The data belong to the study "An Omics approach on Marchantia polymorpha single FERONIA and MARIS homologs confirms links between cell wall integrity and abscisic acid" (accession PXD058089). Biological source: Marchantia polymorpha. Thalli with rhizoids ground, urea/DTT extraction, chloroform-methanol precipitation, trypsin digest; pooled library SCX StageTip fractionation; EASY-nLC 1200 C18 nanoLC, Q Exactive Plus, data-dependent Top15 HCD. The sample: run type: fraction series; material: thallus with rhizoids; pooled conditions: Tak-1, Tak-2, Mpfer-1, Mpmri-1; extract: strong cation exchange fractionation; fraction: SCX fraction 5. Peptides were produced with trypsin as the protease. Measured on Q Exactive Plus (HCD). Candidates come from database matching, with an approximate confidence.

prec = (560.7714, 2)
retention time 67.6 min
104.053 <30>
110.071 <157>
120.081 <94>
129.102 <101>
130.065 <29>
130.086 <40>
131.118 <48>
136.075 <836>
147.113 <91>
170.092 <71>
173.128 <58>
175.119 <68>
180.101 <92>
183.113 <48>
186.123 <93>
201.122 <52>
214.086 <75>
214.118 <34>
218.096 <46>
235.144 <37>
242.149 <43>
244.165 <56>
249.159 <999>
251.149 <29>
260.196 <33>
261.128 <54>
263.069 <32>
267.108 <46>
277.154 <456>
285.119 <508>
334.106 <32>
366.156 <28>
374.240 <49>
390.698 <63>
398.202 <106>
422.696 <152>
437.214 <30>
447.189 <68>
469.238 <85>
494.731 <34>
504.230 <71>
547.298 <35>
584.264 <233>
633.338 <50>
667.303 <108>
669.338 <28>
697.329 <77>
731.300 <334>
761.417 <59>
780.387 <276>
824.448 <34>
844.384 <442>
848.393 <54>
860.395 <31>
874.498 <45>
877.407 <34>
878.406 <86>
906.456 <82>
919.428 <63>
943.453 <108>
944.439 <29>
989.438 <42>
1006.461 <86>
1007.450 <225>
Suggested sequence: IYLM[Oxidation]DALHE (confidence 0.99)
Modified residues: oxidation on M4; Mass error: +1.1 ppm; Share of listed intensity explained: 73%; Backbone bonds with an ion: 7 of 8; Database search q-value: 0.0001; Observed mass: 1119.528 Da
Fragment matches: 249.159 (a2) | 136.075 (immonium Y) | 285.119 (y2) | 277.154 (b2) | 844.384 (y7) | 731.300 (y6) | 780.387 (y7-CH4SO) | 584.264 (y5) | 1007.450 (y8) | 110.071 (immonium H) | 422.696 (y7++) | 667.303 (y6-CH4SO) | 943.453 (y8-CH4SO) | 398.202 (y3) | 469.238 (y4) | 504.230 (y8++) | 447.189 (int(LM[Oxidation]DA)) | 390.698 (y7-CH4SO++) | 261.128 (int(LM[Oxidation])) | 267.108 (y2-H2O) | 989.438 (y8-H2O) | 263.069 (int(M[Oxidation]D)) | 334.106 (int(M[Oxidation]DA)) | 437.214 (int(DALH)) | 104.053 (immonium M) | 251.149 (int(LH)) | 366.156 (y6++)